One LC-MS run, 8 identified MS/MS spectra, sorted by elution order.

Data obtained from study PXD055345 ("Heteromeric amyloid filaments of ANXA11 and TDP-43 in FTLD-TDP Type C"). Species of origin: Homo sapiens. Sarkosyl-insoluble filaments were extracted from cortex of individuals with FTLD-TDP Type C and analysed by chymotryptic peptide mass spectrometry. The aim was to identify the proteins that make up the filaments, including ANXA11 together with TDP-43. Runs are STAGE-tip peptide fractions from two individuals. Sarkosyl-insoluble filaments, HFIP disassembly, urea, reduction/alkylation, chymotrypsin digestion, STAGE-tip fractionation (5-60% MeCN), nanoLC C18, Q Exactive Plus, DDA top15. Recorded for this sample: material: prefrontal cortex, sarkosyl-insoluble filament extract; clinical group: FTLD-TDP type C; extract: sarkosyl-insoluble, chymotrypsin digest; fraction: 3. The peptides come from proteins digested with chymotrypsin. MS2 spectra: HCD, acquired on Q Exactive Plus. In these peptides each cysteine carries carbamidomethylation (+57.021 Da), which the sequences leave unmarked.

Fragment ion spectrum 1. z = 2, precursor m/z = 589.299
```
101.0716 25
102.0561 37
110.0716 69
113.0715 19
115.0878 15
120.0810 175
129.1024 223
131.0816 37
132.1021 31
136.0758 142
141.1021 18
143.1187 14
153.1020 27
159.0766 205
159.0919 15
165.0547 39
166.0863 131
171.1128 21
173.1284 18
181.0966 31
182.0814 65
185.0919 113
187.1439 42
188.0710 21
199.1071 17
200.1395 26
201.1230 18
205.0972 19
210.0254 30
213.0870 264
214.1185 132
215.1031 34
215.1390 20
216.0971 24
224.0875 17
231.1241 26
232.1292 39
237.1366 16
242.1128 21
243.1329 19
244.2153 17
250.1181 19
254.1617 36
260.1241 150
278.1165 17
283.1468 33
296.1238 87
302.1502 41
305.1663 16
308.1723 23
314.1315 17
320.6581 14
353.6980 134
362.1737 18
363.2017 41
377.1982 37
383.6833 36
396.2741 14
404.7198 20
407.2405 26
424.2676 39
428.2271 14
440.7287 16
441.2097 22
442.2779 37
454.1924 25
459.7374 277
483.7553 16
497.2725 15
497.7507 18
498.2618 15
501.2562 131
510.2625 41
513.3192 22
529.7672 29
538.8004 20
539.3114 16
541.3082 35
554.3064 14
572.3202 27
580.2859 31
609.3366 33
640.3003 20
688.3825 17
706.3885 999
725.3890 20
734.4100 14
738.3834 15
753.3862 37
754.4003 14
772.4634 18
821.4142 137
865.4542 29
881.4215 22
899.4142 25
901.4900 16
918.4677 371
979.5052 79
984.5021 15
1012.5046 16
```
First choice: TGTPDPSRSIF
Probability correct: 99%
Modifications: none; Molecular formula: C51H80N14O18; Explained intensity: 62%; Bond coverage: 7 of 10; From protein: Secernin-1 (SCRN1, Q12765); Protein positions: 295-305
Peak assignments:
- 120.0810: F immonium
- 131.0816: a2
- 159.0766: b2
- 166.0863: y1
- 171.1128: int TP-CO
- 173.1284: int SI-CO
- 181.0966: int TP-H2O
- 185.0919: int PS
- 199.1071: int TP
- 201.1230: int SI
- 213.0870: int PD
- 232.1292: a3
- 242.1128: b3-H2O
- 260.1241: b3
- 353.6980: y6++
- 428.2271: int PSRS
- 441.2097: b9-H2O++
- 454.1924: b5-H2O
- 459.7374: y8++
- 497.7507: b10-H2O++
- 501.2562: y9-H2O++
- 510.2625: y9++
- 529.7672: y10-H2O++
- 541.3082: int PSRSI
- 580.2859: precursor-H2O++
- 609.3366: y5
- 640.3003: int PDPSRS
- 688.3825: y6-H2O
- 706.3885: y6
- 821.4142: y7
- 899.4142: b9
- 918.4677: y8
- 1012.5046: b10

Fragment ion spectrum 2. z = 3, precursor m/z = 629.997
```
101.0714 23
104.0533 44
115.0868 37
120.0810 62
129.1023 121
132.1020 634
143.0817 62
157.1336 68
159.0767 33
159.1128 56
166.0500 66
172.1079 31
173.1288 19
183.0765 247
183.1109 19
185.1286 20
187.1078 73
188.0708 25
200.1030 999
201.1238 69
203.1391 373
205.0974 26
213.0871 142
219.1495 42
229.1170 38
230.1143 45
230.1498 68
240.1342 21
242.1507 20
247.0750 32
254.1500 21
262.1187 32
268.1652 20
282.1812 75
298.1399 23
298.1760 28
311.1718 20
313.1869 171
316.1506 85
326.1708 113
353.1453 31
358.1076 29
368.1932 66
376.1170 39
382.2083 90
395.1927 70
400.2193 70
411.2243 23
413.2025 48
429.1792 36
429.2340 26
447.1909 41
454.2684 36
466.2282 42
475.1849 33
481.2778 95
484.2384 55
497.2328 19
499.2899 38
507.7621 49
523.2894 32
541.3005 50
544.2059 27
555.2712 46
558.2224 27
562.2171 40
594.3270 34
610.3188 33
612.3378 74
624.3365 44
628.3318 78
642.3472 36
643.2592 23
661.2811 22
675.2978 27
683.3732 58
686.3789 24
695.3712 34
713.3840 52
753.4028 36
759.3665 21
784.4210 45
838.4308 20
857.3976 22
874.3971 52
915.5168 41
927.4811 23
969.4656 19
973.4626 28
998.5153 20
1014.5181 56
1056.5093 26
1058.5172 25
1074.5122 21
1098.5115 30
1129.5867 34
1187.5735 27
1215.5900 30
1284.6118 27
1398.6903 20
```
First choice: AQISVEMDVTKPDLSAAL
Probability correct: 99%
Modifications: none; Molecular formula: C81H138N20O29S; Explained intensity: 68%; Bond coverage: 12 of 17; From protein: Neurofilament light polypeptide (NEFL, P07196); Protein positions: 241-258
Peak assignments:
- 101.0714: Q immonium
- 104.0533: M immonium
- 115.0868: int AA-CO
- 132.1020: y1
- 143.0817: int AA
- 159.0767: int SA
- 159.1128: int SV-CO
- 172.1079: a2
- 173.1288: int IS-CO
- 183.0765: b2-NH3
- 183.1109: int IS-H2O
- 185.1286: y2-H2O
- 187.1078: int SV
- 200.1030: b2
- 201.1238: int IS
- 203.1391: y2
- 213.0871: int PD
- 229.1170: int VE
- 230.1143: int SAA
- 230.1498: int TK
- 242.1507: int QI
- 247.0750: int MD
- 298.1399: int SVE-H2O
- 313.1869: b3
- 316.1506: int SVE
- 326.1708: int PDL
- 358.1076: int EMD-H2O
- 376.1170: int EMD
- 382.2083: b4-H2O
- 400.2193: b4
- 413.2025: int PDLS
- 429.2340: int ISVE
- 447.1909: int SVEM
- 454.2684: int KPDL
- 475.1849: int VEMD
- 481.2778: b5-H2O
- 484.2384: int PDLSA
- 499.2899: b5
- 610.3188: b6-H2O
- 628.3318: b6
- 686.3789: y7
- 759.3665: b7
- 874.3971: b8
- 915.5168: y9
- 973.4626: b9
- 1056.5093: b10-H2O
- 1074.5122: b10

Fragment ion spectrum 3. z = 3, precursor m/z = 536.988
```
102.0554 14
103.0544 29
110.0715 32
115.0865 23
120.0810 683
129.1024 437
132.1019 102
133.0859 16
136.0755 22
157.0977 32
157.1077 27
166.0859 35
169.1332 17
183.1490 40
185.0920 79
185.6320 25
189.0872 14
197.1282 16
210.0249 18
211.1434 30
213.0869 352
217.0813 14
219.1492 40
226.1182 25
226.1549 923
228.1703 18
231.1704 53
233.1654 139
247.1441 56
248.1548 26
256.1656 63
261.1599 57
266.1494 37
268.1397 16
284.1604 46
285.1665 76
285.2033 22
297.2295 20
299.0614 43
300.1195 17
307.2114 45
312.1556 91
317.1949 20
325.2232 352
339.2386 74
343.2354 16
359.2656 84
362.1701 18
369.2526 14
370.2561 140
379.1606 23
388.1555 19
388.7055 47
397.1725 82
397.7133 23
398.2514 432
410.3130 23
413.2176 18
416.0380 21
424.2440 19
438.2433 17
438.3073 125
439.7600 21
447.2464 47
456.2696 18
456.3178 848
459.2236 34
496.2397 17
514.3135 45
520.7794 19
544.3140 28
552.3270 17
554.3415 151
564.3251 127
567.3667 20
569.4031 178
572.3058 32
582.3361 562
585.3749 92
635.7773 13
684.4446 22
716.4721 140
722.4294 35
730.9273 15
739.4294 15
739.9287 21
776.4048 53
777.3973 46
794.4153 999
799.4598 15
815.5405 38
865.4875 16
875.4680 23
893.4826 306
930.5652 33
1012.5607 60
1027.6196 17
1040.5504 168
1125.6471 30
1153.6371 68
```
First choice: RQIPSPDVFLPKVL
Probability correct: 99%
Modifications: none; Molecular formula: C76H125N19O19; Explained intensity: 84%; Bond coverage: 12 of 13; From protein: Plasma membrane calcium-transporting ATPase 4 (ATP2B4, P23634); Protein positions: 488-501
Peak assignments:
- 120.0810: F immonium
- 132.1019: y1
- 157.0977: int PS-CO
- 183.1490: int IP-CO
- 185.0920: int PS
- 211.1434: int IP
- 213.0869: int PD
- 219.1492: int VF-CO
- 226.1549: int PK
- 228.1703: int KV
- 231.1704: y2
- 233.1654: int FL-CO
- 247.1441: int VF
- 248.1548: b4++
- 261.1599: int FL
- 268.1397: b2-NH3
- 285.1665: b2
- 285.2033: y5++
- 300.1195: int SPD
- 312.1556: int PDV
- 325.2232: int PKV
- 339.2386: int LPK
- 359.2656: y3
- 362.1701: int DVF
- 370.2561: a3
- 388.7055: b7-H2O++
- 397.1725: int PSPD
- 397.7133: b7++
- 398.2514: b3
- 438.2433: b8-H2O++
- 438.3073: y4-H2O
- 447.2464: b8++
- 456.3178: y4
- 459.2236: int PDVF
- 496.2397: int PSPDV
- 514.3135: y9++
- 520.7794: b9++
- 554.3415: a5
- 564.3251: b5-H2O
- 569.4031: y5
- 572.3058: int PDVFL
- 582.3361: b5
- 716.4721: y6
- 739.4294: b13++
- 739.9287: b13++ isotope
- 776.4048: b7-H2O
- 794.4153: b7
- 815.5405: y7
- 865.4875: a8
- 875.4680: b8-H2O
- 893.4826: b8
- 930.5652: y8
- 1012.5607: a9
- 1027.6196: y9
- 1040.5504: b9
- 1125.6471: a10
- 1153.6371: b10

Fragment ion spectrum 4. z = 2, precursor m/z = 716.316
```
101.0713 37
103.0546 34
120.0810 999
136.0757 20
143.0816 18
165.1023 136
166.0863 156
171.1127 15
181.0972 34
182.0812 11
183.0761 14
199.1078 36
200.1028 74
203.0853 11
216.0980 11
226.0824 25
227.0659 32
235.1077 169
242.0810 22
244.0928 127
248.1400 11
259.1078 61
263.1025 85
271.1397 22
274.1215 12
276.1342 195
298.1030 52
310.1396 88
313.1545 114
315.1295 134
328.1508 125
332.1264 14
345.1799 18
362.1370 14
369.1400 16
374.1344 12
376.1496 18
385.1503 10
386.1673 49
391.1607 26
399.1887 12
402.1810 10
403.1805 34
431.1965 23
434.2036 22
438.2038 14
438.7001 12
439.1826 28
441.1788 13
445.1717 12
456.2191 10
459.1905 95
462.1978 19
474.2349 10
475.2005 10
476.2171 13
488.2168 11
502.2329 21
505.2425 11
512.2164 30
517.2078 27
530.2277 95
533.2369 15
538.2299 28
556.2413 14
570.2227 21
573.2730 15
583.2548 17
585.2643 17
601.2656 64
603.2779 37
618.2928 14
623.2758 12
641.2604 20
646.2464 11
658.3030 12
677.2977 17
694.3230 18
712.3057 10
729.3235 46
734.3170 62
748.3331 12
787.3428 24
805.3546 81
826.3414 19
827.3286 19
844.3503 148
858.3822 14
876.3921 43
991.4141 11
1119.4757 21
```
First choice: FQPTEMAAQDFF
Probability correct: 99%
Modifications: none; Molecular formula: C66H90N14O20S; Explained intensity: 74%; Bond coverage: 8 of 11; From protein: AP-2 complex subunit alpha-1 (AP2A1, O95782); Protein positions: 865-876
Peak assignments:
- 101.0713: Q immonium
- 120.0810: F immonium
- 143.0816: int AA
- 166.0863: y1
- 171.1127: int PT-CO
- 181.0972: int PT-H2O
- 199.1078: int PT
- 200.1028: int AQ
- 203.0853: int MA
- 216.0980: int QD-CO
- 235.1077: int DF-CO
- 244.0928: int QD
- 248.1400: a2
- 259.1078: b2-NH3
- 263.1025: int DF
- 271.1397: int AAQ
- 274.1215: int MAA
- 276.1342: b2
- 310.1396: int PTE-H2O
- 313.1545: y2
- 315.1295: int AQD
- 328.1508: int PTE
- 332.1264: int EMA
- 362.1370: int TEM
- 386.1673: int AAQD
- 391.1607: int QDF
- 402.1810: int MAAQ
- 456.2191: b4-H2O
- 459.1905: int PTEM
- 462.1978: int AQDF
- 474.2349: b4
- 530.2277: int PTEMA
- 538.2299: y4-H2O
- 556.2413: y4
- 585.2643: b5-H2O
- 601.2656: int PTEMAA
- 603.2779: b5
- 734.3170: b6
- 787.3428: b7-H2O
- 805.3546: b7
- 858.3822: b8-H2O
- 876.3921: b8
- 1119.4757: b10

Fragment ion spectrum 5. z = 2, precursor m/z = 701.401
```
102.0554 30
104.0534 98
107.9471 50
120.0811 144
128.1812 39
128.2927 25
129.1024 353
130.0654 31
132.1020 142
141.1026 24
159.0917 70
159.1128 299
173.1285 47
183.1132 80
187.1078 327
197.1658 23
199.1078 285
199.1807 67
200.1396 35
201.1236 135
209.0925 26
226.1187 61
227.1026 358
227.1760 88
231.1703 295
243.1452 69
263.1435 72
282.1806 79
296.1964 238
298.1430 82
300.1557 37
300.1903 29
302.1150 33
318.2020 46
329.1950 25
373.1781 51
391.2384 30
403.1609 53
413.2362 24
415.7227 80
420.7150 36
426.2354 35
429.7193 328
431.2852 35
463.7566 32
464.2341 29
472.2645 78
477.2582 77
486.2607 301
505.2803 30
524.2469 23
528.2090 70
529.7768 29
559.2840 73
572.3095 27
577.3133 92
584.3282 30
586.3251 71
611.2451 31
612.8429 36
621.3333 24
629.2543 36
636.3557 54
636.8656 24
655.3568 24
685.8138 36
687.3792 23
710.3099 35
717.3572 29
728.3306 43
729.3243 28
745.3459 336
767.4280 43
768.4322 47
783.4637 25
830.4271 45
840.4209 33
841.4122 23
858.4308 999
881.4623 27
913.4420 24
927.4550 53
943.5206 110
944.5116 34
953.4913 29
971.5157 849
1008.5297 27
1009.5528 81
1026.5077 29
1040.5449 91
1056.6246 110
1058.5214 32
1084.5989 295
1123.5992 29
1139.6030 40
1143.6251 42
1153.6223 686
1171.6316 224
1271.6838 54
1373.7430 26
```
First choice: TARTEGELLLSVL
Probability correct: 99%
Modifications: none; Molecular formula: C61H108N16O21; Explained intensity: 61%; Bond coverage: 8 of 12; From protein: Tripartite motif-containing protein 3 (TRIM3, O75382); Protein positions: 391-403
Peak assignments:
- 102.0554: E immonium
- 132.1020: y1
- 159.1128: int SV-CO
- 173.1285: int LS-CO
- 183.1132: int LS-H2O
- 187.1078: int SV
- 199.1807: int LL-CO
- 201.1236: int LS
- 227.1760: int LL
- 231.1703: y2
- 300.1557: int GEL
- 300.1903: y3-H2O
- 318.2020: y3
- 329.1950: b3
- 373.1781: b7++
- 413.2362: int GELL
- 420.7150: b8-H2O++
- 429.7193: b8++
- 431.2852: y4
- 477.2582: b9-H2O++
- 486.2607: b9++
- 559.2840: b5
- 577.3133: b11-H2O++
- 586.3251: b11++
- 717.3572: a7
- 745.3459: b7
- 840.4209: b8-H2O
- 841.4122: b8-NH3
- 858.4308: b8
- 943.5206: a9
- 971.5157: b9
- 1084.5989: b10
- 1153.6223: b11-H2O
- 1171.6316: b11

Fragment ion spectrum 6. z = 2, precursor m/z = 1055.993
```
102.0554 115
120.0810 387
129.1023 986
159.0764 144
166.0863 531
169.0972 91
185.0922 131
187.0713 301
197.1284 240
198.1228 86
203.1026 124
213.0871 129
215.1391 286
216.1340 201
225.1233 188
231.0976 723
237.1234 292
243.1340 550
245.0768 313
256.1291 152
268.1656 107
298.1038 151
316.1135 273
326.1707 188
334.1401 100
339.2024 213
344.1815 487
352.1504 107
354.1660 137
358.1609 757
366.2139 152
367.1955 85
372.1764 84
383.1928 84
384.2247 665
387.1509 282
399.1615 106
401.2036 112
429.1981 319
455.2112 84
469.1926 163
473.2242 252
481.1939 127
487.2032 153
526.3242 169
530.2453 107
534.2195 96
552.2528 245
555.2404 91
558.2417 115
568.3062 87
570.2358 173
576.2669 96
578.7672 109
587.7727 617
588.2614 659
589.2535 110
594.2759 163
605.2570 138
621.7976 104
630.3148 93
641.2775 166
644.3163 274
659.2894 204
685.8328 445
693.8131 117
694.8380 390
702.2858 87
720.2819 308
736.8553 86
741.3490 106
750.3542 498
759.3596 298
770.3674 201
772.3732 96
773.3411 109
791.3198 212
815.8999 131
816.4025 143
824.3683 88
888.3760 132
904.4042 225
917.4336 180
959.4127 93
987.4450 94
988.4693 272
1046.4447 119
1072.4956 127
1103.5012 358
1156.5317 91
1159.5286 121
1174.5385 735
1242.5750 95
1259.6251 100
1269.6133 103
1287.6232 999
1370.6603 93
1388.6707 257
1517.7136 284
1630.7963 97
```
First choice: KSPAPSSDFADAITELEDAF
Probability correct: 99%
Modifications: none; Molecular formula: C93H139N21O35; Explained intensity: 75%; Bond coverage: 15 of 19; From protein: IQ motif and SEC7 domain-containing protein 1 (IQSEC1, Q6DN90); Protein positions: 224-243
Peak assignments:
- 102.0554: E immonium
- 120.0810: F immonium
- 159.0764: int AD-CO
- 166.0863: y1
- 169.0972: int PA
- 185.0922: int SP
- 187.0713: int AD
- 197.1284: int IT-H2O
- 198.1228: b2-H2O
- 203.1026: int TE-CO
- 213.0871: int TE-H2O
- 215.1391: int IT
- 216.1340: b2
- 225.1233: int EL-H2O
- 231.0976: int TE
- 237.1234: y2
- 243.1340: int EL
- 245.0768: int ED
- 256.1291: int SPA
- 298.1038: int EDA-H2O
- 316.1135: int EDA
- 326.1707: int ITE-H2O
- 334.1401: y3-H2O
- 344.1815: int ITE
- 352.1504: y3
- 354.1660: int ELE-H2O
- 358.1609: int LED
- 366.2139: b4-H2O
- 367.1955: b4-NH3
- 372.1764: int ELE
- 384.2247: b4
- 387.1509: int PSSD
- 401.2036: int DAIT
- 429.1981: int LEDA
- 473.2242: int TELE
- 481.1939: y4
- 487.2032: int ELED
- 534.2195: int PSSDF
- 552.2528: b11++
- 555.2404: int PAPSSD
- 568.3062: b6
- 576.2669: y5-H2O
- 578.7672: b12-H2O++
- 587.7727: b12++
- 594.2759: y5
- 605.2570: int PSSDFA
- 644.3163: b13++
- 685.8328: b14-H2O++
- 694.8380: b14++
- 750.3542: b15-H2O++
- 759.3596: b15++
- 770.3674: b8
- 815.8999: b16++
- 816.4025: b16++ isotope
- 824.3683: y7
- 917.4336: b9
- 988.4693: b10
- 1103.5012: b11
- 1156.5317: b12-H2O
- 1174.5385: b12
- 1259.6251: a13
- 1269.6133: b13-H2O
- 1287.6232: b13
- 1370.6603: b14-H2O
- 1388.6707: b14
- 1517.7136: b15
- 1630.7963: b16

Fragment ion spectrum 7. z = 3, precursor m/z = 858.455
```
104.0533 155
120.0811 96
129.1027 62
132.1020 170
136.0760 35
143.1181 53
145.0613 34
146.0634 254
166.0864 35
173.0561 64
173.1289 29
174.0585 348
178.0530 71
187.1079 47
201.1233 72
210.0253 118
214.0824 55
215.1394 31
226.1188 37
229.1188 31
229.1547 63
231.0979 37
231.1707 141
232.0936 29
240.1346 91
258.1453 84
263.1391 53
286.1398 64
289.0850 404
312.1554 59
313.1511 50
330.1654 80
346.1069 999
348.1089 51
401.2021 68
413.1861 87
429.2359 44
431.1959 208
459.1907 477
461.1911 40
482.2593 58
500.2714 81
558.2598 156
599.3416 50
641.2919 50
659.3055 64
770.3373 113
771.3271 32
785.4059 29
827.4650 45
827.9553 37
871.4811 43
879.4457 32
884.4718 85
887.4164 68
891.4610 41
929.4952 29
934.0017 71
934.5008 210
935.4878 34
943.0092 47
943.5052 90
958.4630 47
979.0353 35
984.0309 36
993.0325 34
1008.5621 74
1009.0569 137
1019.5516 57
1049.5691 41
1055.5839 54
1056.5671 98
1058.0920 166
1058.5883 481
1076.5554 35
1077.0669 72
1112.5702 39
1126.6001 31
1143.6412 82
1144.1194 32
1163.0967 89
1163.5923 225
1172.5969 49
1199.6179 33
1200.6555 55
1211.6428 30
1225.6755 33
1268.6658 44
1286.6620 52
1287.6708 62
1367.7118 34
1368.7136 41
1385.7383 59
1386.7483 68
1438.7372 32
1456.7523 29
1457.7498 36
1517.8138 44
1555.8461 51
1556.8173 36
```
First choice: (+42.01)-MDGIVTEVAVGVKRGSDELLSGSVL
Probability correct: 99%
Modifications: acetylation on the N-terminus; Molecular formula: C110H189N29O39S; Explained intensity: 60%; Bond coverage: 12 of 24; From protein: Polypyrimidine tract-binding protein 2 (PTBP2, Q9UKA9); Protein positions: 1-25
Peak assignments:
- 104.0533: M immonium
- 132.1020: y1
- 145.0613: int GS
- 146.0634: a1
- 173.0561: int DG
- 173.1289: int VT-CO
- 174.0585: b1
- 187.1079: int SV
- 201.1233: int VT
- 214.0824: int SGS-H2O
- 229.1188: int EV
- 231.0979: int TE
- 231.1707: y2
- 232.0936: int SGS
- 240.1346: int LSG-H2O
- 258.1453: int LSG
- 286.1398: int DGI
- 289.0850: b2
- 312.1554: int VTE-H2O
- 330.1654: int VTE
- 346.1069: b3
- 401.2021: int TEVA
- 429.2359: int VTEV
- 431.1959: a4
- 459.1907: b4
- 558.2598: b5
- 641.2919: b6-H2O
- 659.3055: b6
- 770.3373: b7-H2O
- 887.4164: b8
- 958.4630: b9
- 1008.5621: y20++
- 1009.0569: y20++ isotope
- 1049.5691: y21-NH3++
- 1056.5671: b20++
- 1058.0920: y21++
- 1076.5554: y11
- 1163.0967: b23-H2O++
- 1163.5923: b23-NH3++
- 1200.6555: y24++

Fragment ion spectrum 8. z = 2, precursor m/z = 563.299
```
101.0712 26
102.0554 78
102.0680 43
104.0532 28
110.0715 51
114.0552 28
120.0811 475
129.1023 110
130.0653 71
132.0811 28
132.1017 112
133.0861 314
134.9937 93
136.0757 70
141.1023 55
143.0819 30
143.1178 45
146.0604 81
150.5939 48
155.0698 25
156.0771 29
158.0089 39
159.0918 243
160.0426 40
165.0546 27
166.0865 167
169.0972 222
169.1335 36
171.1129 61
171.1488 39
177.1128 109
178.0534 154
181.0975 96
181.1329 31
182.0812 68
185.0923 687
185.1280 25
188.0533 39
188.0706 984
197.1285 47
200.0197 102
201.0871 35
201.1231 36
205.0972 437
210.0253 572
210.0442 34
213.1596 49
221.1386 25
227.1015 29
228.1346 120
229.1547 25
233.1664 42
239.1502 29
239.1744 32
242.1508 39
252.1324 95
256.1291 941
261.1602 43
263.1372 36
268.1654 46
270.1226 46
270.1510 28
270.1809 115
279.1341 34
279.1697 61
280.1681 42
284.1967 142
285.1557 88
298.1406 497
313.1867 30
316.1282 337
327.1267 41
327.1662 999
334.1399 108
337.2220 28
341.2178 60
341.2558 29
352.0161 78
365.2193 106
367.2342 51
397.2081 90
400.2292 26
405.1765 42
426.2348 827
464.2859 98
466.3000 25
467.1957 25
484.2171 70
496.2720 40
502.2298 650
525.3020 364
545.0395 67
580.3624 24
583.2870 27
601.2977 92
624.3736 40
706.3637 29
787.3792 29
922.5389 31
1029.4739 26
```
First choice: (+42.01)-AAAAVVVPAEW
Probability correct: 99%
Modifications: acetylation on the N-terminus; Molecular formula: C53H80N12O15; Explained intensity: 57%; Bond coverage: 10 of 10; From protein: THO complex subunit 2 (THOC2, Q8NI27); Protein positions: 2-12
Peak assignments:
- 102.0554: E immonium
- 114.0552: b1
- 141.1023: int PA-CO
- 143.0819: int AA
- 143.1178: int AV-CO
- 159.0918: W immonium
- 169.0972: int PA
- 169.1335: int VP-CO
- 171.1129: int AV
- 185.0923: b2
- 197.1285: int VP
- 201.0871: int AE
- 205.0972: y1
- 228.1346: a3
- 242.1508: int AAV
- 256.1291: b3
- 268.1654: int VPA
- 270.1809: int AVV
- 298.1406: int PAE
- 313.1867: int AAAV
- 316.1282: y2-H2O
- 327.1662: b4
- 334.1399: y2
- 341.2178: int AAVV
- 367.2342: int VVPA
- 397.2081: int VPAE
- 405.1765: y3
- 426.2348: b5
- 484.2171: y4-H2O
- 502.2298: y4
- 525.3020: b6
- 583.2870: y5-H2O
- 601.2977: y5
- 624.3736: b7